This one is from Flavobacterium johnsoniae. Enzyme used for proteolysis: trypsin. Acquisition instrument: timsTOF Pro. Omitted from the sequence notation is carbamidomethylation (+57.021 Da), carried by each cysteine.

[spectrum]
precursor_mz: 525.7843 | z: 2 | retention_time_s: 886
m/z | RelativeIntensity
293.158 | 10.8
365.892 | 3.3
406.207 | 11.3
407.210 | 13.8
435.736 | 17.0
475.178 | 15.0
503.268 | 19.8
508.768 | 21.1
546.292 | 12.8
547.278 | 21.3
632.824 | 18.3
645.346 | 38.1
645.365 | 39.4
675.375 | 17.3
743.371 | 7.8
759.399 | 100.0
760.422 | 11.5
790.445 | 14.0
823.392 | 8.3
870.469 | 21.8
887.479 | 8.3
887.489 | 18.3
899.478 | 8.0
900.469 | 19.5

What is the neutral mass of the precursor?
The calculation (m/z − 1.00728) × 2 returns 1049.554 Da.

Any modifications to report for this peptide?
No.

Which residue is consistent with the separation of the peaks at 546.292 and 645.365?
Peak-to-peak difference 99.073; matches valine (V), residue mass 99.068.

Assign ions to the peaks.
759.399 [y6], 645.365 [y5], 870.469 [y7-NH3], 887.489 [y7], 435.736 [y7-NH3^2+], 546.292 [y4], 406.207 [b3]

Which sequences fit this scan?
1) YKNVEELR (firm)

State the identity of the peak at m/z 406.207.
The peak at m/z 406.207 comes from b3, that is, the first 3 residues (YKN), charge 1+.